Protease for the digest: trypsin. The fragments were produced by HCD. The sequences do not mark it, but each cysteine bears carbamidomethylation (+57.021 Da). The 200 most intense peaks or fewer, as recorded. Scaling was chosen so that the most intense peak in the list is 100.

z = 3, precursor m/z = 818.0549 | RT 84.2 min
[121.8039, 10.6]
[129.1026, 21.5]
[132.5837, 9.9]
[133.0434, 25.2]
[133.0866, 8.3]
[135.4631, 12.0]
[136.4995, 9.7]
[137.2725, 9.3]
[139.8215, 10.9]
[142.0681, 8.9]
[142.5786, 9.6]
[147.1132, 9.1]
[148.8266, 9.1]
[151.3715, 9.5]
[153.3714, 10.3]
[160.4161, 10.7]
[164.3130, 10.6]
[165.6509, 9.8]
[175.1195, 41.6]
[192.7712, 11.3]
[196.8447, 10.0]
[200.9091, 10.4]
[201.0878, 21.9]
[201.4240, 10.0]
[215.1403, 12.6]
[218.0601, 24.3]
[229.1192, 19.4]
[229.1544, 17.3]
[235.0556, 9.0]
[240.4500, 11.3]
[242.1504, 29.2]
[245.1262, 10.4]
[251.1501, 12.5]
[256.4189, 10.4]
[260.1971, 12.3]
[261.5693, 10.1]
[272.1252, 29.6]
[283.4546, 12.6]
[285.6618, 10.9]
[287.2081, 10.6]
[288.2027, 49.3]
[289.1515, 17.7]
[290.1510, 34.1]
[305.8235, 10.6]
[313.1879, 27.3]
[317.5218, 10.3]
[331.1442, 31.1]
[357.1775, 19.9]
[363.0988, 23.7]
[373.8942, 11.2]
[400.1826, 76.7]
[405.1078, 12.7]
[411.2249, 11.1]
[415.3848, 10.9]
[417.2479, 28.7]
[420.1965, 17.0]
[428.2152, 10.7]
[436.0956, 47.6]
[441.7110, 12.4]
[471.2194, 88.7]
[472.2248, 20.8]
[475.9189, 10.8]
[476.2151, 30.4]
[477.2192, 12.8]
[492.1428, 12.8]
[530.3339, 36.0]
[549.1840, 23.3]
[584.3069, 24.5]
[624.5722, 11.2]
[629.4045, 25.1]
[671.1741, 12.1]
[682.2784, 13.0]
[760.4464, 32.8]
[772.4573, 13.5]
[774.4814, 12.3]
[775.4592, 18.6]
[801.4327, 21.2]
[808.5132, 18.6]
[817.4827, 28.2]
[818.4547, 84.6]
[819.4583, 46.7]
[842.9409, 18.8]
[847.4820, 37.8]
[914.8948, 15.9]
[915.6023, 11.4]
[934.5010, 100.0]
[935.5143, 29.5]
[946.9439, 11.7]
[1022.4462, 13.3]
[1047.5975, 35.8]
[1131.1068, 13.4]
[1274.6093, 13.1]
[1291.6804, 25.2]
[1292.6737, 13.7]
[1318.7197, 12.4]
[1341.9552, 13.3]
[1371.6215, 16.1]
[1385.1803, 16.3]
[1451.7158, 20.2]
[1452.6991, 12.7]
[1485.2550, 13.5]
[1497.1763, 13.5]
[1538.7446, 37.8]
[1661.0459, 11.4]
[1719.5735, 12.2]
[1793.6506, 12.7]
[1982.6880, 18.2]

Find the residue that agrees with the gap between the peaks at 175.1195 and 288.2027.
A gap of 113.0832 fits leucine or isoleucine (L/I), residue mass 113.0841.

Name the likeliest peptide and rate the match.
(+43.01)-DLQAICGISCDELSSMVLELR - firm, 99%

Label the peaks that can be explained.
y1 = 175.1195, y2 = 288.2027, y3 = 417.2479, y4 = 530.3339, y5 = 629.4045, y6 = 760.4464, y7 = 847.4820, y8 = 934.5010, y9 = 1047.5975, y11 = 1291.6804, y12 = 1451.7158, y13 = 1538.7446, b2 = 272.1252, b3 = 400.1826, b4 = 471.2194, b5 = 584.3069, y11-NH3 = 1274.6093, internal LQA = 313.1879, internal ICG = 331.1442, internal SCD = 363.0988, internal CDE = 405.1078, internal SCDE = 492.1428, immonium C(cam) = 133.0434, b4 13C = 472.2248, y11 13C = 1292.6737

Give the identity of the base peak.
At m/z 934.5010: y8, corresponding to the last 8 residues (SSMVLELR), charge 1+.

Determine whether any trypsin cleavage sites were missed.
No missed sites.

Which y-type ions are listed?
y1, y2, y3, y4, y5, y6, y7, y8, y9, y11, y12 and y13.

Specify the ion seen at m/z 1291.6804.
What appears at m/z 1291.6804 is y11, namely the last 11 residues (DELSSMVLELR), charge 1+.